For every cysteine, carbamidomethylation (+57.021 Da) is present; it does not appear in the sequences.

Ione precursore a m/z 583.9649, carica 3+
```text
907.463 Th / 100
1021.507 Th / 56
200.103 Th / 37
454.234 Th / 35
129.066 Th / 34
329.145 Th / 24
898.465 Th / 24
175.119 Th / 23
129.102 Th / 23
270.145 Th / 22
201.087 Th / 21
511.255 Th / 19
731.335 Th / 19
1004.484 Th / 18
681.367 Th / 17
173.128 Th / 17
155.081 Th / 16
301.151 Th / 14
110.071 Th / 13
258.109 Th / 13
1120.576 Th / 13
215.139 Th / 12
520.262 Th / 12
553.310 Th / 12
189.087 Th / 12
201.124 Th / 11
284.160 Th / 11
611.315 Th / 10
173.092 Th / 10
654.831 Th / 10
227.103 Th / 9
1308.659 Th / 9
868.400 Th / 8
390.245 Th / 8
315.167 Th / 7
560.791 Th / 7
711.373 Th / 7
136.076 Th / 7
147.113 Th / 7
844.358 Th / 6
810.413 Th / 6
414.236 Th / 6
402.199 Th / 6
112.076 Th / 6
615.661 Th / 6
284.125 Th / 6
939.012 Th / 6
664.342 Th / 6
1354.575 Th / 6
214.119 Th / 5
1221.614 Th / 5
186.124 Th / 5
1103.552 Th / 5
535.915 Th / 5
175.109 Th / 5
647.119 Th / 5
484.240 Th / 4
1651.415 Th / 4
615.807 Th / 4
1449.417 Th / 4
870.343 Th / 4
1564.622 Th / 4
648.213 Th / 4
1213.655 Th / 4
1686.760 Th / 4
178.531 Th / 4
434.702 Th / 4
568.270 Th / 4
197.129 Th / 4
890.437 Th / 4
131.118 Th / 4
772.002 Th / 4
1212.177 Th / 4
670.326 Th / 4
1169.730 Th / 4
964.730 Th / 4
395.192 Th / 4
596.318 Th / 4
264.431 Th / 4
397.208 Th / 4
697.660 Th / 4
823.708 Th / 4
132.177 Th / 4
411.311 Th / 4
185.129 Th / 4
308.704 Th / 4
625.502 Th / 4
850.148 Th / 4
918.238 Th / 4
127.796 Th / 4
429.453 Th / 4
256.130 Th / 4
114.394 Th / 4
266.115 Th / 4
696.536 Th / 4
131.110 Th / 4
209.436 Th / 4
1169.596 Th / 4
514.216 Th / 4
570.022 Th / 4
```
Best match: AGAEISTVNPEQYSKR 0.99
Monoisotopic mass: 1748.8693 Da; Observed mass: 1748.873 Da; Residues the ladder does not order: A1-G2, S14-K15
Ion assignments: {"175.119": "y1+", "390.245": "y3+", "553.310": "y4+", "681.367": "y5+", "810.413": "y6+", "907.463": "y7+", "454.234": "y7++", "1021.507": "y8+", "511.255": "y8++", "1120.576": "y9+", "560.791": "y9++", "1221.614": "y10+", "611.315": "y10++", "1308.659": "y11+", "654.831": "y11++", "711.373": "y12++", "129.066": "b2+", "200.103": "b3+", "329.145": "b4+", "664.342": "y5-NH3+", "890.437": "y7-NH3+", "1004.484": "y8-NH3+", "1103.552": "y9-NH3+", "301.151": "a4+", "173.092": "int AE-CO", "173.128": "int IS-CO", "186.124": "int VN-CO", "189.087": "int ST", "201.087": "int AE", "201.124": "int IS", "214.119": "int VN", "227.103": "int PE", "258.109": "int EQ", "315.167": "int TVN", "402.199": "int STVN", "136.076": "imm(Y)"}

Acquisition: The sample was prepared from Homo sapiens. Recorded for this sample: clinical group: histologically normal; time: adult; material: frontal cortex; extract: basic reversed-phase peptide fractionation; method: basic reversed-phase fractionation, LTQ Orbitrap Elite; fraction: 11. How were the ions fragmented? By HCD.